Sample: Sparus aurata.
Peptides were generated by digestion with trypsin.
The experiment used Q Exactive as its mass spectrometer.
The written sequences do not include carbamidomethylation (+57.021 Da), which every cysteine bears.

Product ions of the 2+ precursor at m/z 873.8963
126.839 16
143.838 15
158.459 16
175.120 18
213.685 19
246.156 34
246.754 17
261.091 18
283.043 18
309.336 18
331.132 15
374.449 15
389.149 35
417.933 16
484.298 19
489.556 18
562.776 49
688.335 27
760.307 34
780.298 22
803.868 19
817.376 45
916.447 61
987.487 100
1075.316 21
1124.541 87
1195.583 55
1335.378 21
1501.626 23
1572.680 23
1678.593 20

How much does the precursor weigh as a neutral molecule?
Subtract 1.00728 from the m/z and multiply the result by 2: 1745.778 Da.

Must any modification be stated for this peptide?
The answer is no.

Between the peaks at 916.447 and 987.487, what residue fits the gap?
Peak-to-peak difference 71.040; matches alanine (A), residue mass 71.037.

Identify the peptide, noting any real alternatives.
1. MEQYAHAVENAQEAR: high

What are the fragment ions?
y1 175.120, y2 246.156, b2 261.091, b3 389.149, y10(2+) 562.776, y6 688.335, b6 760.307, y7 817.376, y8 916.447, y9 987.487, y10 1124.541, y11 1195.583, b13 1501.626, b14 1572.680

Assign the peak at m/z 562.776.
It is y10(2+) at m/z 562.776: the last 10 residues (HAVENAQEAR), charge 2+.

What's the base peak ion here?
At m/z 987.487 the ion is y9, which denotes the last 9 residues (AVENAQEAR), charge 1+.

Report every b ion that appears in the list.
b2, b3, b6, b13 and b14.

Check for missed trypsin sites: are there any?
The peptide contains none.